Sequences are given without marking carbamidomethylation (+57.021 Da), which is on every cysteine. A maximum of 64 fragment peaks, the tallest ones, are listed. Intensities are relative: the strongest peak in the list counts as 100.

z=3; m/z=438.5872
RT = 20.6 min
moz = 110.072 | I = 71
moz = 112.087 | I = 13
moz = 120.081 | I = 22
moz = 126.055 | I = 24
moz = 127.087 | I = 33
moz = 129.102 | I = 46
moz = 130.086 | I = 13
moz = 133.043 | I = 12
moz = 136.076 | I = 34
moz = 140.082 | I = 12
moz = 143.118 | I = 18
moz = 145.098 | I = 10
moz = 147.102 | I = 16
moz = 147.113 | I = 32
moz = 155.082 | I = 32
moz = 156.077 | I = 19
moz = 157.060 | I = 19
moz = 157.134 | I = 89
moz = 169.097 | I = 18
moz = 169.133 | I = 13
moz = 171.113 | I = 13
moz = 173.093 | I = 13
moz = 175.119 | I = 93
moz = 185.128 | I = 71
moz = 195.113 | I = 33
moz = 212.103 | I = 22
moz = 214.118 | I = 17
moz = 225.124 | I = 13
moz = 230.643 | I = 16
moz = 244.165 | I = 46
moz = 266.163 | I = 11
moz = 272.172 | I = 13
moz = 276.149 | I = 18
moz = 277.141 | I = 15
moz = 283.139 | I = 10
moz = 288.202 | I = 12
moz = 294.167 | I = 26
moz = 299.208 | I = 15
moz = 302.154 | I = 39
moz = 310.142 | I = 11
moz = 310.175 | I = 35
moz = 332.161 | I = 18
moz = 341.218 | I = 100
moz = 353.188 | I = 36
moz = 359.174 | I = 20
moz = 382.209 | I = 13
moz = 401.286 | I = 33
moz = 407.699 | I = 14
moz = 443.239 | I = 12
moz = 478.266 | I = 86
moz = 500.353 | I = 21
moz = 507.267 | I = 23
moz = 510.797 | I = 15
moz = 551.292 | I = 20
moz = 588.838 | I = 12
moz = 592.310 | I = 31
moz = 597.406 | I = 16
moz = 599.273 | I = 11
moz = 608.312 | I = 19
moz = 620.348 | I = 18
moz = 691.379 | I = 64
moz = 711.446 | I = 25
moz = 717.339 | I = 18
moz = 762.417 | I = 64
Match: HRPPDGGPVLLR (99%)
Chemical formula: C58H96N20O15
Theoretical neutral mass: 1312.7364 Da
Backbone bonds with an ion: 8 of 11
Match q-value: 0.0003
Observed mass: 1312.740 Da
Peptide ends: one end was not made by the enzyme
Identified fragments:
175.119 → y1+
110.072 → immonium H
302.154 → b5++
401.286 → y3+
294.167 → b2+
711.446 → y7+
212.103 → internal GGP
500.353 → y4+
359.174 → b7++
717.339 → b7+
597.406 → y5+
277.141 → b2-NH3+
299.208 → y5++
510.797 → y10++
407.699 → b8++
112.087 → immonium R-NH3
588.838 → y11++
288.202 → y2+

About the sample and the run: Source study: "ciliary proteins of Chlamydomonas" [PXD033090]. The biological source of the sample is Chlamydomonas reinhardtii. Sample conditions: strain: 21gr (CC-1690, mt+); genotype: wild type; material: cilia. Protein cleavage by trypsin. For these measurements the instrument was Q Exactive HF and fragmentation was done by HCD.